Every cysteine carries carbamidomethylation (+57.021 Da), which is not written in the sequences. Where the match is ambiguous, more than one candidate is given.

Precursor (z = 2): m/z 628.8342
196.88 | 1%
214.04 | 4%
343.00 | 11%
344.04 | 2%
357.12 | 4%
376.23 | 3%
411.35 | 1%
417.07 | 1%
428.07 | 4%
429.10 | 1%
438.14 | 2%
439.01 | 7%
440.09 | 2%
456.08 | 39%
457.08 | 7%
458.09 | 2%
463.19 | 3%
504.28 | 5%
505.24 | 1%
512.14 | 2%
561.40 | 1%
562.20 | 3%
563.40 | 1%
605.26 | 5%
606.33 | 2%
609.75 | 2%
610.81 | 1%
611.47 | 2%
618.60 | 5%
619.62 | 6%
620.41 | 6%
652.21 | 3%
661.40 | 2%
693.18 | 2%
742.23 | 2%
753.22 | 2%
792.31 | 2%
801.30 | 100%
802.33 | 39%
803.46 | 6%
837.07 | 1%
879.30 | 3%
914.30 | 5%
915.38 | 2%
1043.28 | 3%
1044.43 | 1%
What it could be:
- VNEIPVTSQNR: secure
Modified residues: none | Formula: C52H89N17O19 | Calculated mass: 1255.6521 Da | Cleavages seen: 5 of 10 | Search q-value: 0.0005
What each peak is:
196.88 | 1% = unassigned
214.04 | 4% = b2
343.00 | 11% = b3
344.04 | 2% = unassigned
357.12 | 4% = unassigned
376.23 | 3% = unassigned
411.35 | 1% = unassigned
417.07 | 1% = unassigned
428.07 | 4% = a4
429.10 | 1% = unassigned
438.14 | 2% = unassigned
439.01 | 7% = b4-17
440.09 | 2% = b4-17 iso1
456.08 | 39% = b4
457.08 | 7% = b4 iso1
458.09 | 2% = unassigned
463.19 | 3% = unassigned
504.28 | 5% = y4
505.24 | 1% = y4 iso1
512.14 | 2% = unassigned
561.40 | 1% = unassigned
562.20 | 3% = unassigned
563.40 | 1% = unassigned
605.26 | 5% = y5
606.33 | 2% = y5 iso1
609.75 | 2% = unassigned
610.81 | 1% = unassigned
611.47 | 2% = unassigned
618.60 | 5% = unassigned
619.62 | 6% = precursor-18^2
620.41 | 6% = unassigned
652.21 | 3% = b6
661.40 | 2% = unassigned
693.18 | 2% = unassigned
742.23 | 2% = unassigned
753.22 | 2% = b7
792.31 | 2% = unassigned
801.30 | 100% = y7
802.33 | 39% = y7 iso1
803.46 | 6% = unassigned
837.07 | 1% = unassigned
879.30 | 3% = unassigned
914.30 | 5% = y8
915.38 | 2% = y8 iso1
1043.28 | 3% = y9
1044.43 | 1% = y9 iso1

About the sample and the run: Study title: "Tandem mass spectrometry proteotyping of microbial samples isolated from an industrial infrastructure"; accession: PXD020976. Digested with trypsin. Instrument of acquisition: LTQ Orbitrap. Fragments were measured at unit resolution, so match them within 0.5 m/z.